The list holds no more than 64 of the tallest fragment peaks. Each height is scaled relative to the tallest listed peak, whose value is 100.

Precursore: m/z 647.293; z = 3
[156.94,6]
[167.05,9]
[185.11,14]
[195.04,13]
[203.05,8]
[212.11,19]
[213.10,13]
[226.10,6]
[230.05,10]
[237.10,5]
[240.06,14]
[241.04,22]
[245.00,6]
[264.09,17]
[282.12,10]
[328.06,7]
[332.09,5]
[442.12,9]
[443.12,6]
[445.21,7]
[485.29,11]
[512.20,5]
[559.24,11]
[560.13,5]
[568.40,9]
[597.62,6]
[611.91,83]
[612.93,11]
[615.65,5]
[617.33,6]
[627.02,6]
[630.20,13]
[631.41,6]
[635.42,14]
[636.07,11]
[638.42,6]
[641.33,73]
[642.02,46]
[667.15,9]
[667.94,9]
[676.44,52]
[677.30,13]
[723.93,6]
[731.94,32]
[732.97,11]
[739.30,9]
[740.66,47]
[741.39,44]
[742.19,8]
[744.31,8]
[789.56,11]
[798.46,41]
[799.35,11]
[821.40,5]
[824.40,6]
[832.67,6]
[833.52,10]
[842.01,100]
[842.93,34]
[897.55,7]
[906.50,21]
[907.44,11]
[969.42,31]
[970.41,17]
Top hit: QESDEESR(+10)PQNANYPR(+10)
How sure: firm
Not ruled out: n/a
Modified residues: a heavy SILAC label on R8 and a heavy SILAC label on R16
Chemical formula: C65[13C]12H118N18[15N]8O32
Theoretical neutral mass: 1938.8571 Da
Precursor neutral mass: 1938.857 Da
Labelled peaks: y14²⁺ (842.01); y10²⁺ (611.91); parent-H2O³⁺ (641.33); y11²⁺ (676.44); y12²⁺ (740.66); y13²⁺ (798.46); y8 (969.42); b2-NH3 (241.04); y15²⁺ (906.50); y2-H2O (264.09); y8 13C (970.41); y1 (185.11); b2-H2O (240.06); y5 (630.20); y13-H2O²⁺ (789.56); y4 (559.24); y8²⁺ (485.29); a2 (230.05); y2 (282.12); b13-H2O²⁺ (739.30); y9²⁺ (568.40); b4-H2O (442.12); y1-H2O (167.05); y6 (744.31); y3 (445.21); b3-NH3 (328.06); y4 13C (560.13)

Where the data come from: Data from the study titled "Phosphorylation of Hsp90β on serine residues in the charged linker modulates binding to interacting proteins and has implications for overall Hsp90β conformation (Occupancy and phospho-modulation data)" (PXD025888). In terms of species, the sample is from Homo sapiens. MS instrument: Orbitrap Fusion. Fragment tolerance: 0.5 m/z.